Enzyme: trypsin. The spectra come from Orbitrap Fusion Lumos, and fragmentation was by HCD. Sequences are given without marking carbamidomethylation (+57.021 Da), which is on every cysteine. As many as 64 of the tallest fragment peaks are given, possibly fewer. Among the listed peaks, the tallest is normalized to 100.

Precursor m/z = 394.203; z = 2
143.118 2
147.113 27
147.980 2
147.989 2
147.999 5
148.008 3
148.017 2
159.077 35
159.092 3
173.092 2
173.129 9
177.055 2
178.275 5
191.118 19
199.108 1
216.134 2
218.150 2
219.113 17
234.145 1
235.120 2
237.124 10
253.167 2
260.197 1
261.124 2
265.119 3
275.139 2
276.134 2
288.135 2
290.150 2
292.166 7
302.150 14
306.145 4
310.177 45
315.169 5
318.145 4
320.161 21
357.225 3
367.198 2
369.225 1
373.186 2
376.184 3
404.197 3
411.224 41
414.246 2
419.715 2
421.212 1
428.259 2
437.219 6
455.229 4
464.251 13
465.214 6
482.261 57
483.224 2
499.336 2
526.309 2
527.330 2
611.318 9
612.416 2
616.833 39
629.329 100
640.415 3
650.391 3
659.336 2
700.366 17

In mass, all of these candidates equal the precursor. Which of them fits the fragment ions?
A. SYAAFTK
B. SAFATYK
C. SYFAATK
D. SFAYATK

Best fit: B
Matched fragment ions of the b and y series: 2 for A, 9 for B, 2 for C and 4 for D.

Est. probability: 0.99
Fragment assignments: 147.11 [y1], 310.18 [y2], 411.22 [y3], 482.26 [y4], 629.33 [y5], 315.17 [y5^2], 700.37 [y6], 159.08 [b2], 306.15 [b3], 292.17 [y2-H2O], 464.25 [y4-H2O], 611.32 [y5-H2O], 288.14 [b3-H2O], 173.09 [int(AT)], 191.12 [int(AF-CO)], 219.11 [int(AF)], 237.12 [int(TY-CO)], 265.12 [int(TY)], 290.15 [int(AFA)], 302.15 [int(FAT-H2O)], 320.16 [int(FAT)], 483.22 [int(FATY)]